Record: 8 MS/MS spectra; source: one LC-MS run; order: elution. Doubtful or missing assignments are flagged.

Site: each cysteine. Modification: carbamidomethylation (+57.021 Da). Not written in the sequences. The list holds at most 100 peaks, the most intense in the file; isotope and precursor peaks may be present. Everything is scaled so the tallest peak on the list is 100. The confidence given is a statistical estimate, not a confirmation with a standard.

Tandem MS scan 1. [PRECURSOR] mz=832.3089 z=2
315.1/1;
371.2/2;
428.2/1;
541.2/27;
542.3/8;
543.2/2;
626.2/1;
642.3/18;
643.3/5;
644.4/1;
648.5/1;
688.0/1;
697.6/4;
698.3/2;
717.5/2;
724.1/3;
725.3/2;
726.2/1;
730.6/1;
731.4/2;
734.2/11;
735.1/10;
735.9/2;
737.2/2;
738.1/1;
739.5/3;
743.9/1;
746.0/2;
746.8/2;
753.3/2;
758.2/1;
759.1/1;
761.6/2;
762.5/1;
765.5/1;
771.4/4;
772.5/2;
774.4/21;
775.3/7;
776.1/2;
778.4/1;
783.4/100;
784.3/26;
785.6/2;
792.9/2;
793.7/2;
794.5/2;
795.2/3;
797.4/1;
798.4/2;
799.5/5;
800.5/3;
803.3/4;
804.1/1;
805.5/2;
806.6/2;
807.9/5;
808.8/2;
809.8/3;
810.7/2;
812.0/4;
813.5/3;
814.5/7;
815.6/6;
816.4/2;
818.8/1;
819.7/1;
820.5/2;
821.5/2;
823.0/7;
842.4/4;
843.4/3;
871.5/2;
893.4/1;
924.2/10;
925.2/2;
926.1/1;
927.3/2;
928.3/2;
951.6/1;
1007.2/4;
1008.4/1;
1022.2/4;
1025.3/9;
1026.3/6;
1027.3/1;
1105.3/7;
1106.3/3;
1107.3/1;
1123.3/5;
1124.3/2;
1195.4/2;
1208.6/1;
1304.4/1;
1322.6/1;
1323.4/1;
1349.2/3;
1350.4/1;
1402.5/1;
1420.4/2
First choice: TAS(+79.97)EGS(+79.97)EAETPEAPK, probability 0.85 / T(+79.97)ASEGS(+79.97)EAETPEAPK, probability 0.10
Fragment ions (top candidate):
- 783.4: prec-H3PO4^2+
- 541.2: y5
- 642.3: y6
- 924.2: b9-H3PO4
- 1025.3: b10-H3PO4
- 542.3: y5 iso1
- 1105.3: b10-H2O
- 1026.3: b10-H3PO4 iso1
- 643.3: y6 iso1
- 1123.3: b10
- 1022.2: b9
- 771.4: y7
- 842.4: y8
- 724.1: b7-H3PO4
- 1106.3: b10-H2O iso1
- 795.2: b8-H3PO4
- 1124.3: b10 iso1
- 753.3: y7-H2O
- 925.2: b9-H3PO4 iso1
- 772.5: y7 iso1
- 1420.4: b13
- 428.2: b5-H3PO4

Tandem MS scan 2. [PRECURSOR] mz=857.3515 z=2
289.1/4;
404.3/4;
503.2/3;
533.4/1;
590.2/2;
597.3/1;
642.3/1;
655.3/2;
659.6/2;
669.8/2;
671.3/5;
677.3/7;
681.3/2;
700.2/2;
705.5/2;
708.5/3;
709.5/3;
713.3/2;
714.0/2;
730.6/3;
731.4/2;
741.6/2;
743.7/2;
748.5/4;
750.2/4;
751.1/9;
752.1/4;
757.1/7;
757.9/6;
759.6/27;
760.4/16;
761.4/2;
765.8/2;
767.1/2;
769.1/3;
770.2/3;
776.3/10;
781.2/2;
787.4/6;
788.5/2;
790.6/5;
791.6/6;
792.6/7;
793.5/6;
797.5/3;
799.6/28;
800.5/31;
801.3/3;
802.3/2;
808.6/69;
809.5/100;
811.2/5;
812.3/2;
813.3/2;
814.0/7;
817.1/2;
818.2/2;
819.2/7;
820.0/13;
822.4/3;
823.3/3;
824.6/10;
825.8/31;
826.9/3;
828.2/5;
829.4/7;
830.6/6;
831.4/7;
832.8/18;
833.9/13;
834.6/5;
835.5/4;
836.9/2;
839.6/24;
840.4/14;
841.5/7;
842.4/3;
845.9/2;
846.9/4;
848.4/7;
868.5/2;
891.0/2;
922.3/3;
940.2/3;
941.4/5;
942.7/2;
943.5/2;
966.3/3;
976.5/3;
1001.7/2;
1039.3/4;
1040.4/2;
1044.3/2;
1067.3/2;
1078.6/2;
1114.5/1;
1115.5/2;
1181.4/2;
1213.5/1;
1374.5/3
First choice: SLSGSTNTVS(+79.97)S(+79.97)EGVTK, probability 0.35 / SLSGS(+79.97)TNTVSS(+79.97)EGVTK, probability 0.10 / SLSGSTNTVS(+79.97)SEGVT(+79.97)K, probability 0.05 / SLSGSTNT(+79.97)VSS(+79.97)EGVTK, probability 0.05
Fragment ions (top candidate):
- 808.6: prec-H3PO4^2+
- 829.4: b9-H2O
- 966.3: y8
- 1067.3: y9
- 700.2: y6
- 868.5: y8-H3PO4

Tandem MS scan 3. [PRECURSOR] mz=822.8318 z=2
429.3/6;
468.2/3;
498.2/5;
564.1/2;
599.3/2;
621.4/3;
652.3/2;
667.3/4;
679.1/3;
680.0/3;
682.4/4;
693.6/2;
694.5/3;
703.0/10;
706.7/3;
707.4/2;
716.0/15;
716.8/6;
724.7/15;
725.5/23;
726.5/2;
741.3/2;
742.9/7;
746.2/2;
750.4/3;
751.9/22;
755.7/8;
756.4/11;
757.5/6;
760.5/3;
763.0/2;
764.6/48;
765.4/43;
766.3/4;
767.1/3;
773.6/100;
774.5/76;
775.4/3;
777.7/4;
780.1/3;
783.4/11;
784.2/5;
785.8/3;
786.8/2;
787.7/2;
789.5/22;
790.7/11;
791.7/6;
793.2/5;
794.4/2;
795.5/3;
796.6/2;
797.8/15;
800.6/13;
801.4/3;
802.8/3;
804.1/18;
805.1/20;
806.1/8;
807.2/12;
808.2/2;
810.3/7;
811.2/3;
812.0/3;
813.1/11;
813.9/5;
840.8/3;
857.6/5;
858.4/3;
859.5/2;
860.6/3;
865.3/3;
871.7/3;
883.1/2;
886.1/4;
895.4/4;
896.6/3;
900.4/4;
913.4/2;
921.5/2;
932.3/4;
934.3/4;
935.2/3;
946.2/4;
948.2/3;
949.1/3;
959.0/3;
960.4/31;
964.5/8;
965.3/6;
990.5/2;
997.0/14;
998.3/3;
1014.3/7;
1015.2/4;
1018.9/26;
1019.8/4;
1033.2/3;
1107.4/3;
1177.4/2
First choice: DRLITT(+79.97)DS(+79.97)DGTYK, probability 0.70 / DRLIT(+79.97)TDS(+79.97)DGTYK, probability 0.25
Fragment ions (top candidate):
- 773.6: prec-H3PO4^2+
- 756.4: y12-H2O^2+
- 964.5: b8-H3PO4
- 498.2: b4
- 895.4: b7
- 682.4: b6-H3PO4
- 750.4: y6
- 468.2: y4
- 865.3: y7
- 652.3: y6-H3PO4
- 599.3: b5
- 1177.4: b9

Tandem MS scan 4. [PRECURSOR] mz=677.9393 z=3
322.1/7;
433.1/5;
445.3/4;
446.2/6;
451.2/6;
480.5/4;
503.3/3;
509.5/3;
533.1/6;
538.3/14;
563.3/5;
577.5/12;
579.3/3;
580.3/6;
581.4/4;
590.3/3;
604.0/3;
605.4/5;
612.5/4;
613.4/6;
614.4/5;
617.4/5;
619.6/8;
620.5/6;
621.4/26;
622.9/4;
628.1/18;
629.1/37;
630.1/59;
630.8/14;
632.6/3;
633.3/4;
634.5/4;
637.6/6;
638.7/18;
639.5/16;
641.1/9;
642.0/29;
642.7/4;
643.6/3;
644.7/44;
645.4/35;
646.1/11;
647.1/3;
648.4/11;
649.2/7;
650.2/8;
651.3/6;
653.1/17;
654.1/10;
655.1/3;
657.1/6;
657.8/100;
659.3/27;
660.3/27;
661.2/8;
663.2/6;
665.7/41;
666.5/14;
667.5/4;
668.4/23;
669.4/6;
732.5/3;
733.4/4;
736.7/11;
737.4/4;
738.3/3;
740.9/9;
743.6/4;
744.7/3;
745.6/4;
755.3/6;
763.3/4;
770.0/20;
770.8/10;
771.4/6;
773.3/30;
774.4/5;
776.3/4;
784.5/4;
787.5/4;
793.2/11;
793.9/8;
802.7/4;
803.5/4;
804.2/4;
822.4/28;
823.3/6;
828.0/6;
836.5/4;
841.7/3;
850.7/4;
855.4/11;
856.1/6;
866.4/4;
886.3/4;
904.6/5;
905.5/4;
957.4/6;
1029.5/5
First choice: M(+15.99)GPSSSPIPSPSPS(+79.97)PTDS(+79.97)K, probability 0.35 / M(+15.99)GPSSSPIPSPSPS(+79.97)PT(+79.97)DSK, probability 0.15 / M(+15.99)GPSSSPIPSPS(+79.97)PS(+79.97)PTDSK, probability 0.10 / M(+15.99)GPSSSPIPS(+79.97)PS(+79.97)PSPTDSK, probability 0.10
Fragment ions (top candidate):
- 630.1: y11^2+
- 645.4: prec-H3PO4^3+
- 773.3: b8
- 822.4: y15^2+
- 660.3: b7
- 621.4: y11-H2O^2+
- 770.0: y14-H2O^2+
- 538.3: y9^2+
- 661.2: b7 iso1
- 957.4: b10
- 774.4: b8 iso1
- 563.3: b6

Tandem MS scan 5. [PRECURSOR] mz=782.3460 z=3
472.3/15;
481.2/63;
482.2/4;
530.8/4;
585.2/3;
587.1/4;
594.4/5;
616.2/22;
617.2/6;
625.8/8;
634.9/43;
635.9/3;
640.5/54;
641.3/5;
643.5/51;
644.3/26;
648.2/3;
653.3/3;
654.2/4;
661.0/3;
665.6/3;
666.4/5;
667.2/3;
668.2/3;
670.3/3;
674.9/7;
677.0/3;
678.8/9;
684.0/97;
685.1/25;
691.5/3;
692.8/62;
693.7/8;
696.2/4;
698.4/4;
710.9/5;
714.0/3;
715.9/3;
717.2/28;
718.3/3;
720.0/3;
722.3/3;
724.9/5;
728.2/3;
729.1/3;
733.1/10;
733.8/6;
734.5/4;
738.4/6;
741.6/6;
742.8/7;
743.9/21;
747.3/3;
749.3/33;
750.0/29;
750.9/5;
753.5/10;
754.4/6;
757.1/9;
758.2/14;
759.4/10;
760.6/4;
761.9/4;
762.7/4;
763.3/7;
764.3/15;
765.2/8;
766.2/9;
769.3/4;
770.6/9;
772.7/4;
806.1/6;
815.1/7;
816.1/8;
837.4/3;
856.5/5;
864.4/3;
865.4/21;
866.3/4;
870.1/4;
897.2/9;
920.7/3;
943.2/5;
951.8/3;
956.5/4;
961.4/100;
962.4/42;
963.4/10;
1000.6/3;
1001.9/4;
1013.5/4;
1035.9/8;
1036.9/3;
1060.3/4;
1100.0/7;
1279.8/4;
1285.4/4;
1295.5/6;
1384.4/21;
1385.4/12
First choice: RSSIS(+79.97)GTEEEEVPFTPDEQK, probability 0.40 / RSS(+79.97)ISGTEEEEVPFTPDEQK, probability 0.30 / RS(+79.97)SISGTEEEEVPFTPDEQK, probability 0.25
Fragment ions (top candidate):
- 961.4: y8
- 481.2: y8^2+
- 692.8: b12^2+
- 643.5: b11^2+ or b12-H3PO4^2+
- 962.4: y8 iso1
- 749.3: prec-H3PO4^3+
- 717.2: y6
- 616.2: y5
- 1384.4: b12
- 865.4: b15^2+
- 1385.4: b12 iso1
- 766.2: b14-H3PO4^2+
- 1035.9: b18^2+
- 816.1: b15-H3PO4^2+
- 617.2: y5 iso1
- 1285.4: b11
- 1060.3: y9
- 769.3: b7
- 718.3: y6 iso1
- 668.2: b6
- 864.4: y7

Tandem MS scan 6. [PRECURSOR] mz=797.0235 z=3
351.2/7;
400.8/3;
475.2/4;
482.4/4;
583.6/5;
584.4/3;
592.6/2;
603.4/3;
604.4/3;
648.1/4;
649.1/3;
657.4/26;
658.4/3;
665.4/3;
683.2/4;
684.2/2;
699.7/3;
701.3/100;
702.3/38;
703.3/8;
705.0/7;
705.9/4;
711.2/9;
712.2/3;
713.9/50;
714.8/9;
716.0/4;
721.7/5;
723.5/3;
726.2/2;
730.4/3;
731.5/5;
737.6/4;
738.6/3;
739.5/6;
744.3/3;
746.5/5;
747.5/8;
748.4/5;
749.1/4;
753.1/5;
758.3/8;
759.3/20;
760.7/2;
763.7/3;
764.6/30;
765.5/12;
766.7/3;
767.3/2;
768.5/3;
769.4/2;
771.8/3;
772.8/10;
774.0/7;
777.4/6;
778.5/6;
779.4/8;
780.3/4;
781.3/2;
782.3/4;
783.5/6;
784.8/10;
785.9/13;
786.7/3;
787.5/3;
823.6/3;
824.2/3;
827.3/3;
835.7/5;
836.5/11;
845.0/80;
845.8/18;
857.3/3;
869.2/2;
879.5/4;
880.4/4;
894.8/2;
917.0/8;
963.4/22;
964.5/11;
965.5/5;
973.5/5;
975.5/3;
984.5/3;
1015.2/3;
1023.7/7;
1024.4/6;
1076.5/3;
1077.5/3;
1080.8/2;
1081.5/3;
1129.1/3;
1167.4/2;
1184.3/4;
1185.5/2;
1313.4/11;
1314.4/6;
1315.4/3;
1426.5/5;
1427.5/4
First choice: QNS(+79.97)ATESADSIEIYVPEAQTR, probability 0.80 / QNSAT(+79.97)ESADSIEIYVPEAQTR, probability 0.15
Fragment ions (top candidate):
- 701.3: y6
- 845.0: b15^2+
- 713.9: b13^2+
- 702.3: y6 iso1
- 764.6: prec-H3PO4^3+
- 657.4: b12^2+
- 963.4: y8
- 1313.4: b12
- 964.5: y8 iso1
- 711.2: b6
- 1314.4: b12 iso1
- 1426.5: b13
- 1184.3: b11
- 475.2: y4
- 1427.5: b13 iso1
- 1076.5: y9
- 712.2: b6 iso1
- 869.2: b8

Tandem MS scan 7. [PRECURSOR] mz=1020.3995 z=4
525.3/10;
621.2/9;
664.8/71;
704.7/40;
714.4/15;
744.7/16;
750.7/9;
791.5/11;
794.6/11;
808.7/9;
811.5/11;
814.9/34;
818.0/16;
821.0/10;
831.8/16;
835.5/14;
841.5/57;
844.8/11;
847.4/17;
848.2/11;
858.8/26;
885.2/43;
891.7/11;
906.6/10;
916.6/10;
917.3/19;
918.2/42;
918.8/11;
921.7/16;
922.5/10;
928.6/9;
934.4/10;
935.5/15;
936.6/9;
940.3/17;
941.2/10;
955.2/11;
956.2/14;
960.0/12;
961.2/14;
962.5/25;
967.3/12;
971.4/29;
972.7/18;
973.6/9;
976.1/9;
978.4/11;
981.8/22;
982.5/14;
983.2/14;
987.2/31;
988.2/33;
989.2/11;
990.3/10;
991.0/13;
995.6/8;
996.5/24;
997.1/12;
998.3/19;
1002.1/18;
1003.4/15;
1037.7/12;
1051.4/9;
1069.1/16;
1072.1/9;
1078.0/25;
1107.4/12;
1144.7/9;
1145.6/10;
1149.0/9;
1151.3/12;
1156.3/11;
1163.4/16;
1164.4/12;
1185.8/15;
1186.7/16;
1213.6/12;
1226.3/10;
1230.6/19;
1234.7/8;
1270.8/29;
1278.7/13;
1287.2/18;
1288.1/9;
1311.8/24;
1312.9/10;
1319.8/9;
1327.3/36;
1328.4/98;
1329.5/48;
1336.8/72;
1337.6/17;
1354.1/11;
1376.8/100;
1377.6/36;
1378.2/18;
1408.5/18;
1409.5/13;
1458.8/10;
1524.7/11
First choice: DAEEALDSFGGAPLDNS(+79.97)ADDADADGPGDSGDGEDELEMTK, probability 0.30 / DAEEALDS(+79.97)FGGAPLDNSADDADADGPGDSGDGEDELEMTK, probability 0.20 / DAEEALDSFGGAPLDNSADDADADGPGDS(+79.97)GDGEDELEMTK, probability 0.10
Fragment ions (top candidate):
- 1327.3: b27^2+
- 987.2: b20-H3PO4^2+
- 1163.4: b12
- 1278.7: b27-H3PO4^2+
- 978.4: b9
- 1458.8: y28^2+
- 621.2: y5
- 1051.4: y9

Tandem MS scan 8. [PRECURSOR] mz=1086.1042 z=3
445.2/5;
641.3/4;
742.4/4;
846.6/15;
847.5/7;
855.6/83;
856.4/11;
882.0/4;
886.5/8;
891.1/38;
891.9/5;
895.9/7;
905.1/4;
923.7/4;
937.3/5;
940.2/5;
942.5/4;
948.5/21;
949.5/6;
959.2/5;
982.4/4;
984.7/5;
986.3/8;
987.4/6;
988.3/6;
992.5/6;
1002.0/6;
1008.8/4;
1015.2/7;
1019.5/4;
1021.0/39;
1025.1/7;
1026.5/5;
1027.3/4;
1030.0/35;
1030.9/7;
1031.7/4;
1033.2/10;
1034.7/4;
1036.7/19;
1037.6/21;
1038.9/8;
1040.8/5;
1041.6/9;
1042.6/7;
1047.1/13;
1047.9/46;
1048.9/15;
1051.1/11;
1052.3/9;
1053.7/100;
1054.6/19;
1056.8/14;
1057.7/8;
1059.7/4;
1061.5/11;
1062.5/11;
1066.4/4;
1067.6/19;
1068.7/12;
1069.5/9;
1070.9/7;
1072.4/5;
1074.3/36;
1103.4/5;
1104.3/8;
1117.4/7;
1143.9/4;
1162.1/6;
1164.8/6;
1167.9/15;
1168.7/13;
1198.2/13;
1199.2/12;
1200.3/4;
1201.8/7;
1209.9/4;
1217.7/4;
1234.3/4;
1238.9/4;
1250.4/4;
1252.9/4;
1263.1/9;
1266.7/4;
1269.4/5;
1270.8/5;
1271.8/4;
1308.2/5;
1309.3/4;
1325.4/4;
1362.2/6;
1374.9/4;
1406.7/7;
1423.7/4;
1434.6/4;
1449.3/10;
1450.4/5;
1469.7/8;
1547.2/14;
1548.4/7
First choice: (+42.01)-AS(+79.97)ES(+79.97)DTEEFYDAPEDVHLGTGYPVGSPGK, probability 0.50 / (+42.01)-AS(+79.97)ESDT(+79.97)EEFYDAPEDVHLGTGYPVGSPGK, probability 0.25 / (+42.01)-ASES(+79.97)DT(+79.97)EEFYDAPEDVHLGTGYPVGSPGK, probability 0.20
Fragment ions (top candidate):
- 1053.7: prec-H3PO4^3+
- 855.6: y17^2+
- 1021.0: y20-H2O^2+
- 891.1: y18^2+
- 1030.0: y20^2+
- 948.5: y19^2+
- 1167.9: y22^2+
- 1547.2: b12
- 1198.2: b9
- 1199.2: b9 iso1
- 1051.1: b8
- 1033.2: b8-H2O
- 1449.3: b12-H3PO4
- 1263.1: b10-H3PO4
- 1052.3: b8 iso1
- 1548.4: b12 iso1
- 1103.4: y21^2+
- 1450.4: b12-H3PO4 iso1
- 1269.4: y13
- 445.2: y5
- 742.4: y15^2+
- 641.3: y7
- 1019.5: y11

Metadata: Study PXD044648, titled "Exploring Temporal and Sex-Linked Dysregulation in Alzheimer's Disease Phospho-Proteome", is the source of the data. The biological material was derived from Mus musculus. Conditions of this sample: material: hippocampus; time: 9 months of age; extract: TiO2-enriched phosphopeptides. Enzymatic digestion was performed using trypsin. Spectra from LTQ Orbitrap Elite, fragmentation method CID. Fragment tolerance: 0.5 m/z.